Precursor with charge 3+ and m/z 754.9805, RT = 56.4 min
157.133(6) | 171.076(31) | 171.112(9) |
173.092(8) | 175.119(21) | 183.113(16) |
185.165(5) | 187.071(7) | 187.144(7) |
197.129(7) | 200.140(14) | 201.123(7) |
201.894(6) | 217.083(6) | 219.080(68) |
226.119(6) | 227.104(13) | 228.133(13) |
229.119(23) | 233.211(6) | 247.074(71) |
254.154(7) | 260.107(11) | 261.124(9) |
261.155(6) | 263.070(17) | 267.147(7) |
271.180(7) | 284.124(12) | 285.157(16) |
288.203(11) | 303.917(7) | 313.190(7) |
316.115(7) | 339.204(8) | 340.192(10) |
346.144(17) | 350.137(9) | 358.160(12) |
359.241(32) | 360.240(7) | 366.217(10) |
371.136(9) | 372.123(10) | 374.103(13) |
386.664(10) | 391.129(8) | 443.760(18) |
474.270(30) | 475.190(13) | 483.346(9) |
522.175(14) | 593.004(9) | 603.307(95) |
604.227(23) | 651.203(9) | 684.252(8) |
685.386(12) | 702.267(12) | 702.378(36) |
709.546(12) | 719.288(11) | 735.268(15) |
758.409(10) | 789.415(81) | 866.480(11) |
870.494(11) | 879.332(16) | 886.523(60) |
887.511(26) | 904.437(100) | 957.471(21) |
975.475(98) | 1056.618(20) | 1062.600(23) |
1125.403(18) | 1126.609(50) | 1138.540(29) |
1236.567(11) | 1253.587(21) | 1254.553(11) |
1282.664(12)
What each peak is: 175.119 [y1 +R] | 288.203 [y2 +I] | 359.241 [y3 +A] | 474.270 [y4 +D] | 603.307 [y5 +E] | 702.378 [y6 +V] | 789.415 [y7 +S] | 904.437 [y8 +D] | 975.475 [y9 +A] | 1138.540 [y10 +Y] | 247.074 [b2 +DM] | 346.144 [b3 +V] | 475.190 [b4 +E] | 604.227 [b5 +E] | 735.268 [b6 +M] | 1125.403 [b9 +QM[Oxidation]D] | 271.180 [y2-NH3] | 957.471 [y9-H2O] | 219.080 [a2] | 187.071 [internal-AD] | 201.123 [internal-VE-CO] | 229.119 [internal-VE] | 260.107 [internal-MQ] | 263.070 [internal-M[Oxidation]D] | 316.115 [internal-EDA] | 350.137 [internal-DYA] | 358.160 [internal-VEE] | 391.129 [internal-QM[Oxidation]D]
Potential peptides:
1) DMVEEMQM[Oxidation]DYADSVEDAIR 0.65
2) DMVEEM[Oxidation]QMDYADSVEDAIR 0.35
These differ only in where the modification sits.
Taxon: Anaerostipes caccae | Precursor neutral mass: 2261.920 Da

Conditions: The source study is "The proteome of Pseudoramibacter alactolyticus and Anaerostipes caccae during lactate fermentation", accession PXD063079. Organisms in this study: Anaerostipes caccae and Pseudoramibacter alactolyticus. The sample: material: cells; time: mid-exponential phase. Protease used: trypsin. MS instrument: Q Exactive | fragmentation: HCD.